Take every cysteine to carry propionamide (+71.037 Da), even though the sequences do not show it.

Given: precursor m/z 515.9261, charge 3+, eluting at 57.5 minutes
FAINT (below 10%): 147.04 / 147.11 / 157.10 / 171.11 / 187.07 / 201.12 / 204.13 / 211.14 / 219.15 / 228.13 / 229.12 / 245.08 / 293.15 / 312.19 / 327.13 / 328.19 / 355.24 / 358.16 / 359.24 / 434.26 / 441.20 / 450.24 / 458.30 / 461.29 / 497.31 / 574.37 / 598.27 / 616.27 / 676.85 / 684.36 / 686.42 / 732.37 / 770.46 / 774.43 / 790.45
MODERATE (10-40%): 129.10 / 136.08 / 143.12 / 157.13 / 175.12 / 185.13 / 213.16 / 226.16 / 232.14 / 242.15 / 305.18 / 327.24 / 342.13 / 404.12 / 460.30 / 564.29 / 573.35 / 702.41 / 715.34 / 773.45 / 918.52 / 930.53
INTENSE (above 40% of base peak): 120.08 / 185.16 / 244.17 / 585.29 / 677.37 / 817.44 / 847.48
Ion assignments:
120.08: Imm-F
129.10: y1-H2O
147.11: y1
185.16: a2
213.16: b2
226.16: y2-H2O
244.17: y2
293.15: y5++
342.13: int PED
404.12: int CGGD
441.20: int VPED
585.29: y5
598.27: b6-H2O
616.27: b6
715.34: b7
Call: VLCGGDVFVPEDPK (confident)
Formula: C69H108N16O22S
Calculated mass: 1544.7545 Da
Explained intensity: 38%
Bonds covered: 6 of 13
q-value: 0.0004
Observed mass: 1544.756 Da
Stretches of unproven order: V1-L2, C3-D6, F8-V9, P10-D12
Probably co-isolated: VLDELTLAR, 2+, precursor 515.30. Ions: y1 175.12, b3 328.19, y3 359.24, y6 702.41, y7 817.44, y8 930.53

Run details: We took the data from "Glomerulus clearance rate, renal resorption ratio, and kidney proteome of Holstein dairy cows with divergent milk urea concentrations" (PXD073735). Source organism: Bos taurus. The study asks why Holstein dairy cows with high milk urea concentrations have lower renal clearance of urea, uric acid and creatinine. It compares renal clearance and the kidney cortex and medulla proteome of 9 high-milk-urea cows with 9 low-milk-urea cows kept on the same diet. Experimental condition: strain: German Holstein; material: kidney cortex and medulla; medium: total mixed ration, 15% crude protein. The proteins were cleaved with trypsin. Instrument used: Q Exactive HF.